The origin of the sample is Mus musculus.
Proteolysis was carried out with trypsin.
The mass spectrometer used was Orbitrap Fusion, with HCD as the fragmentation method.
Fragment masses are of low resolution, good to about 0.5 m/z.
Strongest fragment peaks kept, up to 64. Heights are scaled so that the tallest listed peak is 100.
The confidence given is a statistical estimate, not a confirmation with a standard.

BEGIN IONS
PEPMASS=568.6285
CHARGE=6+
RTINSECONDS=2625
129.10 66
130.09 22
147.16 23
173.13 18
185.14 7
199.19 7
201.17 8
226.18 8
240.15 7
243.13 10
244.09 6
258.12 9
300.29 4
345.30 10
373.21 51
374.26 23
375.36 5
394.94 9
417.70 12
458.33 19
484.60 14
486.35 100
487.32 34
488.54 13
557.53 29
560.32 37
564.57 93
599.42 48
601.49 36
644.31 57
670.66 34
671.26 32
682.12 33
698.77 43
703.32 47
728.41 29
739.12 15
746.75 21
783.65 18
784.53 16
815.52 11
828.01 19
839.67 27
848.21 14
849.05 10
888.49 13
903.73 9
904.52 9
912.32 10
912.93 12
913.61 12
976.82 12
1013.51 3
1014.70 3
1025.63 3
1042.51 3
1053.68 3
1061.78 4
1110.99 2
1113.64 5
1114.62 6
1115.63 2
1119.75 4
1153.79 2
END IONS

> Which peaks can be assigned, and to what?
129.10 [a1 or y1-H2O], 147.16 [y1], 226.18 [b2-H2O], 258.12 [y2-NH3], 300.29 [b5++], 345.30 [a3], 373.21 [b3], 374.26 [y3], 375.36 [y3 M+1], 458.33 [a4], 486.35 [b4], 487.32 [b4 M+1], 557.53 [y9++], 599.42 [b5], 682.12 [b18+++], 728.41 [b6], 746.75 [y19+++], 783.65 [b14-H2O++ or y13++], 815.52 [b7], 848.21 [y14++ or b15-H2O++], 912.32 [y15++ or b16-H2O++], 976.82 [y16++], 1013.51 [b18-H2O++], 1025.63 [b9-NH3], 1042.51 [b9], 1061.78 [y18++], 1113.64 [y9]

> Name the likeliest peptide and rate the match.
RSELLESLNKDAVKEEDSLHWQRPGDVQK, confident

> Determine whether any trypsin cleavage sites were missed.
Uncut after R1, K10 and K14; total 3.

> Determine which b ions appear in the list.
b3, b4, b5, b6, b7, b9 and b18.